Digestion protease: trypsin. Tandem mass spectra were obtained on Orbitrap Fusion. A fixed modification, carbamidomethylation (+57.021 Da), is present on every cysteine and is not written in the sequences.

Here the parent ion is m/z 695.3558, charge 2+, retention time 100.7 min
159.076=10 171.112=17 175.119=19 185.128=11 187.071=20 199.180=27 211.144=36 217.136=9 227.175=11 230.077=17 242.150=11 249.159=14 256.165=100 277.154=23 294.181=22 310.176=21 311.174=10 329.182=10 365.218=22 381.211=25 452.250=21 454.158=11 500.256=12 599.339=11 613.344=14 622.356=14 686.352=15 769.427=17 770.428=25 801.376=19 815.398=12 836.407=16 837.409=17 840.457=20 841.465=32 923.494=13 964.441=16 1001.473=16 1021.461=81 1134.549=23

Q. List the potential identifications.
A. AALLGYDSFAAYK (confidence 99%)

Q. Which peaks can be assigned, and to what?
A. 310.176: y2, 381.211: y3, 452.250: y4, 686.352: y6, 801.376: y7, 964.441: y8, 1021.461: y9, 1134.549: y10, 256.165: b3
Probable second peptide in the scan: ADDNMAFSGLAFK (2+, m/z 693.82): 187.071: b2, 294.181: y2, 365.218: y3, 622.356: y6, 769.427: y7, 840.457: y8